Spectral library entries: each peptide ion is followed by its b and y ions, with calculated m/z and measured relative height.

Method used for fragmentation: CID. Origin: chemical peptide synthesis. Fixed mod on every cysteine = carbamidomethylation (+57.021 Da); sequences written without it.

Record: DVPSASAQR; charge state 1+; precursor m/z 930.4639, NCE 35
461.247|1 (y4), 532.284|1 (y5), 619.316|2 (y6), 716.369|10 (y7),
815.437|100 (y8)

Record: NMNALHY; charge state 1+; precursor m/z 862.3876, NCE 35
319.140|44 (y2), 360.134|2 (b3), 431.171|14 (b4), 432.224|12 (y3),
503.261|6 (y4), 544.255|14 (b5), 617.304|10 (y5), 681.314|100 (b6),
748.345|4 (y6)

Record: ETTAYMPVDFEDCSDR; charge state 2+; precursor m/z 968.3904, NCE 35
403.182|1 (b4), 537.209|3 (y4), 566.246|5 (b5), 620.251|3 (y10++),
652.236|5 (y5), 685.771|3 (y11++), 697.286|11 (b6), 767.303|2 (y12++),
781.278|5 (y6), 802.821|2 (y13++), 853.345|4 (y14++), 893.407|4 (b8),
928.346|6 (y7), 1008.434|2 (b9), 1043.373|12 (y8), 1142.442|1 (y9),
1155.503|2 (b10), 1239.495|100 (y10), 1284.545|2 (b11), 1370.535|31 (y11),
1399.572|1 (b12), 1533.599|9 (y12), 1604.636|1 (y13)

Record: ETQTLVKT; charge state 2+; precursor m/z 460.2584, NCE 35
230.660|11 (y4++), 231.098|9 (b2), 248.160|100 (y2), 345.213|4 (y6++),
347.229|33 (y3), 359.156|2 (b3), 400.729|7 (b7++), 561.361|16 (y5),
573.288|5 (b5), 672.356|28 (b6), 689.419|7 (y6), 800.451|11 (b7)

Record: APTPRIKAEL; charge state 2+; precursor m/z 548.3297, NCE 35
169.097|5 (b2), 261.145|5 (y2), 262.153|2 (b5++), 270.145|12 (b3),
332.182|6 (y3), 367.198|2 (b4), 382.742|4 (b7++), 413.761|22 (y7++),
418.261|17 (b8++), 460.277|15 (y4), 464.285|37 (y8++), 482.782|100 (b9++),
512.811|76 (y9++), 523.299|4 (b5), 573.361|3 (y5), 636.383|10 (b6),
729.462|1 (y6), 764.478|50 (b7), 826.515|64 (y7), 835.515|46 (b8),
927.562|28 (y8), 964.557|4 (b9), 1024.615|2 (y9)

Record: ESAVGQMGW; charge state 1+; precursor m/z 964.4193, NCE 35
387.187|4 (b4), 393.159|33 (y3), 444.209|4 (b5), 521.218|17 (y4),
572.267|35 (b6), 578.239|85 (y5), 677.308|91 (y6), 703.308|100 (b7),
748.345|52 (y7), 760.329|59 (b8), 835.377|4 (y8)

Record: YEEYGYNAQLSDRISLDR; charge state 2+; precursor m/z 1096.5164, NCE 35
403.230|2 (y3), 422.156|4 (b3), 490.262|12 (y4), 585.219|44 (b4),
603.346|19 (y5), 637.347|11 (y11++), 642.241|4 (b5), 694.368|6 (y12++),
759.447|23 (y6), 775.900|5 (y13++), 795.347|4 (b13++), 804.410|14 (y14++),
805.304|5 (b6), 874.474|4 (y7), 885.942|100 (y15++), 895.405|1 (b15++),
919.347|2 (b7), 950.463|93 (y16++), 951.947|9 (b16++), 961.506|2 (y8),
990.384|7 (b8), 1009.461|9 (b17++), 1014.985|21 (y17++), 1074.590|20 (y9),
1118.443|1 (b9), 1231.527|10 (b10), 1273.686|2 (y11), 1318.559|1 (b11),
1433.586|23 (b12), 1589.687|14 (b13), 1702.771|6 (b14), 1789.803|2 (b15),
1902.887|4 (b16)

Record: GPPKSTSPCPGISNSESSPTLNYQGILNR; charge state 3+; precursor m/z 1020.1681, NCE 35
380.229|3 (b4), 402.246|14 (y3), 432.240|2 (y7++), 467.261|2 (b5),
489.262|1 (y8++), 505.242|3 (b10++), 515.330|5 (y4), 533.753|4 (b11++),
568.309|6 (b6), 572.352|30 (y5), 590.295|4 (b12++), 596.328|2 (y10++),
633.811|2 (b13++), 644.854|34 (y11++), 655.341|20 (b7), 688.370|8 (y12++),
690.832|5 (b14++), 700.410|28 (y6), 731.886|2 (y13++), 734.348|6 (b15++),
752.394|3 (b8), 796.407|2 (y14++), 798.870|14 (b16++), 839.923|4 (y15++),
842.386|11 (b17++), 863.473|36 (y7), 885.902|21 (b18++), 896.945|3 (y16++),
912.424|45 (b9), 934.428|6 (b19++), 940.461|16 (y17++), 977.516|68 (y8),
984.952|7 (b20++), 997.003|3 (y18++), 1009.477|10 (b10), 1041.494|6 (b21++),
1066.499|7 (b11), 1074.040|79 (y20++), 1090.600|21 (y9), 1098.516|16 (b22++),
1154.055|6 (y21++), 1179.583|41 (b12), 1180.047|30 (b23++), 1191.648|7 (y10),
1202.582|46 (y22++), 1244.076|12 (b24++), 1246.098|19 (y23++), 1266.615|8 (b13),
1272.587|6 (b25++), 1288.701|100 (y11), 1296.622|3 (y24++), 1329.129|8 (b26++),
1340.138|6 (y25++), 1375.733|25 (y12), 1380.658|5 (b14), 1385.671|6 (b27++),
1442.693|8 (b28++), 1452.711|14 (y27++), 1462.765|27 (y13), 1467.690|3 (b15),
1591.807|5 (y14), 1596.732|5 (b16), 1678.839|4 (y15), 1683.764|5 (b17),
1770.796|11 (b18), 1792.882|2 (y16), 1879.914|5 (y17)

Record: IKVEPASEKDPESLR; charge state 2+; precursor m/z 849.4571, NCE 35
341.255|2 (b3), 375.235|7 (y3), 470.297|5 (b4), 601.330|100 (y5),
614.812|14 (y11++), 638.387|1 (b6), 679.333|5 (y12++), 716.357|6 (y6),
725.419|1 (b7), 728.868|19 (y13++), 792.915|6 (y14++), 973.495|3 (y8),
982.557|5 (b9), 1060.527|4 (y9), 1097.584|55 (b10), 1131.564|2 (y10),
1228.617|45 (y11), 1323.679|3 (b12), 1357.659|7 (y12), 1456.728|4 (y13),
1523.795|1 (b14)

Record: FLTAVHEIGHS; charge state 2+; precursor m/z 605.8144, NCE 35
243.109|4 (y2), 261.160|13 (b2), 271.632|3 (y5++), 300.130|14 (y3),
340.162|6 (y6++), 362.207|12 (b3), 389.696|9 (y7++), 399.711|1 (b7++),
413.214|13 (y4), 425.214|5 (y8++), 433.245|9 (b4), 456.253|5 (b8++),
475.738|90 (y9++), 484.764|2 (b9++), 532.313|30 (b5), 542.257|24 (y5),
553.293|100 (b10++), 669.372|13 (b6), 679.316|74 (y6), 778.384|30 (y7),
798.414|15 (b7), 849.421|25 (y8), 911.499|21 (b8), 950.469|59 (y9),
968.520|16 (b9), 1063.553|1 (y10)

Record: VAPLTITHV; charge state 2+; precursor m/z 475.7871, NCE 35
171.113|3 (b2), 381.250|4 (b4), 390.734|100 (y7++), 417.248|7 (b8++),
426.253|2 (y8++), 469.277|1 (y4), 570.325|3 (y5), 780.461|11 (y7),
833.488|2 (b8)

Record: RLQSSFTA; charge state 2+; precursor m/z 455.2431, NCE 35
191.103|12 (y2), 338.171|4 (y3), 360.195|2 (b6++), 398.251|6 (b3),
410.719|100 (b7++), 425.203|3 (y4), 485.283|2 (b4), 512.235|4 (y5),
572.315|5 (b5), 719.383|30 (b6), 820.431|9 (b7)

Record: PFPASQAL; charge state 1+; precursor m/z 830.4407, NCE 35
245.128|2 (b2), 413.218|7 (b4), 418.230|2 (y4), 500.250|6 (b5),
586.320|100 (y6), 628.309|15 (b6), 699.346|31 (b7), 733.388|5 (y7)

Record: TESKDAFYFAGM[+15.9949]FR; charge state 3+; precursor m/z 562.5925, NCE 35
231.098|5 (b2), 299.144|8 (y5++), 322.187|5 (y2), 372.679|40 (y6++),
390.182|2 (b7++), 446.225|4 (b4), 454.210|20 (y7++), 469.223|5 (y3),
471.714|28 (b8++), 526.244|100 (y4), 527.744|30 (y8++), 545.248|63 (b9++),
580.767|27 (b10++), 597.281|65 (y5), 609.277|4 (b11++), 632.289|3 (b6),
682.795|3 (b12++), 684.824|1 (y11++), 728.340|34 (y12++), 744.350|34 (y6),
756.329|5 (b13++), 779.357|18 (b7), 907.413|3 (y7), 942.420|28 (b8),
1089.489|4 (b9)